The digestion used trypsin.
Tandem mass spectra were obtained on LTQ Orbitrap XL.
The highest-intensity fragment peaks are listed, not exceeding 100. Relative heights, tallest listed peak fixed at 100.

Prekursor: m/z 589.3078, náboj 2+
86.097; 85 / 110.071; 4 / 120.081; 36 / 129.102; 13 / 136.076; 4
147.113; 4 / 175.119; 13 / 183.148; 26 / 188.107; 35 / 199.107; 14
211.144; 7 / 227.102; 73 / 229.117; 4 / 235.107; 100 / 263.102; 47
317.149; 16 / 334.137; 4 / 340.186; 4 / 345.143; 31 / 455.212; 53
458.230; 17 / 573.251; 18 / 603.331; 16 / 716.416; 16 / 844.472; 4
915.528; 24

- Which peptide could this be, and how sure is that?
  {"DFAQILDEVK": "99%"}

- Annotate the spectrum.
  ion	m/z
a2	235.107
Imm-L/I	86.097
b2	263.102
Imm-F	120.081
y5	603.331
y6	716.416
y1-18	129.102
y1	147.113
internal LD	229.117
y7	844.472
b3	334.137

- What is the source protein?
  Phospho-2-dehydro-3-deoxyheptonate aldolase (aroH, Q88LR3), residues 366 to 375.

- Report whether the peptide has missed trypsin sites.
  None.